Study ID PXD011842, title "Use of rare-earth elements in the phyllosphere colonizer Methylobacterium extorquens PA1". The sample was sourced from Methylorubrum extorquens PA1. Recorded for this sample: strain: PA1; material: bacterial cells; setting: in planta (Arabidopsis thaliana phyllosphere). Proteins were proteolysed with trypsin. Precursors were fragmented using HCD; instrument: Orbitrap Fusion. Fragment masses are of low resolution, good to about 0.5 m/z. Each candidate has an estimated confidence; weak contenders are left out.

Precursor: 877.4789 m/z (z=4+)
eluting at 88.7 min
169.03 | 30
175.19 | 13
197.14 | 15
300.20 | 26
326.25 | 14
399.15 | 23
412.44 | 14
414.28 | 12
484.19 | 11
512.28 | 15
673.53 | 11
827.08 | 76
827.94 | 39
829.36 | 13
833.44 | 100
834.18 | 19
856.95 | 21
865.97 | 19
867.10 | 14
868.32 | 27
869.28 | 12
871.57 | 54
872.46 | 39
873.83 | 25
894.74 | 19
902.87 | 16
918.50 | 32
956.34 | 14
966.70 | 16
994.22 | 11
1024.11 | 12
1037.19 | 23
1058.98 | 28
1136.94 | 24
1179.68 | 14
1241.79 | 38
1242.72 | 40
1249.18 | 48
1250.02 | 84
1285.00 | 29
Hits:
* MAPVEGGLALAPGAGVALKPGGYHLMFLDLKDGLK, 0.90
Mods: none; Chemical formula: C161H260N40O43S2; Precursor mass error: +1.0 ppm; Share of listed intensity explained: 43%; Bond coverage: 12 of 34; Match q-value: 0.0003; From protein: DUF1775 domain-containing protein (KEC54_08050, A0AAX3WMQ2); Protein positions: 273-307; Protein's organism: Methylorubrum extorquens; Order not shown by the fragments: M1-V4, G6-L8, P12-A14, G15-V16, A17-L18, P20-L25, M26-D29, L30-K35
Fragment ions:
  833.44 y24^3
  1249.18 y24^2
  918.50 y27^3
  1285.00 y25^2
  1058.98 y19^2
  300.20 b3 or y3-NH3
  1136.94 y21^2
  399.15 b4
  1037.19 y31^3
  856.95 y25^3
  894.74 y26^3
  966.70 y17^2
  902.87 y16^2
  1179.68 y10
  175.19 a2
  414.28 y4-H2O
  673.53 y6
  994.22 y30^3